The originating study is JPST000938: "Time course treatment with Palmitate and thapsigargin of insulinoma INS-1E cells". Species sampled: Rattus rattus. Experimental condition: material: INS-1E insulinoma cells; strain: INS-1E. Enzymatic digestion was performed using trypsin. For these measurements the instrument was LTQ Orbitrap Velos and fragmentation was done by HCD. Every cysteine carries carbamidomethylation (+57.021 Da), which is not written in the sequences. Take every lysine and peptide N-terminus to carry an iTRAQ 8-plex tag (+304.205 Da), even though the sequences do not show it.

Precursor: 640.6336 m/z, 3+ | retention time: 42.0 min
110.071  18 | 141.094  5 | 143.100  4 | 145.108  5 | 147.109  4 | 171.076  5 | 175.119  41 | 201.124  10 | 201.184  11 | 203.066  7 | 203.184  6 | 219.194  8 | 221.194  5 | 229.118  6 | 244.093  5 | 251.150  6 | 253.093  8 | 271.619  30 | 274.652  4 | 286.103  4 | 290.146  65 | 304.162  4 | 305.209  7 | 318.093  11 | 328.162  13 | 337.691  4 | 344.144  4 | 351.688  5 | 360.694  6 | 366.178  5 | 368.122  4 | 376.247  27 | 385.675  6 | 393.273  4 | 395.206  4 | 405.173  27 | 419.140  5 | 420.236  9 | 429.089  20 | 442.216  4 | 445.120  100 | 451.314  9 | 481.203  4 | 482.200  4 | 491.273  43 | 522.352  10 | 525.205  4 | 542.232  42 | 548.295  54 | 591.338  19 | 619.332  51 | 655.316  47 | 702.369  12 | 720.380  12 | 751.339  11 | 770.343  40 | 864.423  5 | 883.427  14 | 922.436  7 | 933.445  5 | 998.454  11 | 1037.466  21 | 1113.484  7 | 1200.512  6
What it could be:
  ADGATSDDLDLHDDR, firm, 99%
Chemical formula: C70[13C]7H122N23[15N]O33; Theoretical neutral mass: 1918.8811 Da; Error: -1.1 ppm; Intensity explained: 73%; From protein: Tight junction protein ZO-1 (Tjp1, A0A0G2K2P5); Location: 805-819
Ion assignments:
110.071  18 [immonium H] | 141.094  5 [unknown] | 143.100  4 [unknown] | 145.108  5 [unknown] | 147.109  4 [unknown] | 171.076  5 [unknown] | 175.119  41 [y1] | 201.124  10 [int(DL-CO)] | 201.184  11 [unknown] | 203.066  7 [int(SD)] | 203.184  6 [unknown] | 219.194  8 [unknown] | 221.194  5 [unknown] | 229.118  6 [int(DL)] | 244.093  5 [int(DGA)] | 251.150  6 [int(LH)] | 253.093  8 [int(HD)] | 271.619  30 [y4++] | 274.652  4 [unknown] | 286.103  4 [unknown] | 290.146  65 [y2] | 304.162  4 [unknown] | 305.209  7 [intact tag] | 318.093  11 [int(SDD)] | 328.162  13 [y5++] | 337.691  4 [unknown] | 344.144  4 [int(DDL)] | 351.688  5 [unknown] | 360.694  6 [unknown] | 366.178  5 [int(DLH)] | 368.122  4 [int(HDD)] | 376.247  27 [b1] | 385.675  6 [y6++] | 393.273  4 [unknown] | 395.206  4 [unknown] | 405.173  27 [y3] | 419.140  5 [int(TSDD)] | 420.236  9 [unknown] | 429.089  20 [unknown] | 442.216  4 [y7++] | 445.120  100 [unknown] | 451.314  9 [unknown] | 481.203  4 [int(DLHD)] | 482.200  4 [unknown] | 491.273  43 [b2] | 522.352  10 [unknown] | 525.205  4 [y4-NH3] | 542.232  42 [y4] | 548.295  54 [b3] | 591.338  19 [a4] | 619.332  51 [b4] | 655.316  47 [y5] | 702.369  12 [b5-H2O] | 720.380  12 [b5] | 751.339  11 [unknown] | 770.343  40 [y6] | 864.423  5 [unknown] | 883.427  14 [y7] | 922.436  7 [b7] | 933.445  5 [unknown] | 998.454  11 [y8] | 1037.466  21 [b8] | 1113.484  7 [y9] | 1200.512  6 [y10]